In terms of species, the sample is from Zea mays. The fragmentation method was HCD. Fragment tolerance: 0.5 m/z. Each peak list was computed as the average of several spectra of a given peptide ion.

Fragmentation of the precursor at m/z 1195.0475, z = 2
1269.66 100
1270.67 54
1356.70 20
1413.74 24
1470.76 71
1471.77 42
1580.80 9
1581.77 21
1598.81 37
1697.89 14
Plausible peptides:
- LFGMDQVQGGSPYGAGTFAADGSR (confidence 0.90)
Chemical formula: C103H153N29O35S | Theoretical neutral mass: 2388.0805 Da | Bonds covered: 6 of 23 | Order not fixed by the main ion series: L1-Q6, P12-R24
Peak annotations: 1269.66: y13, 1270.67: y13 iso1, 1356.70: y14, 1413.74: y15, 1470.76: y16, 1471.77: y16 iso1, 1580.80: y17-H2O, 1581.77: y17-NH3, 1598.81: y17, 1697.89: y18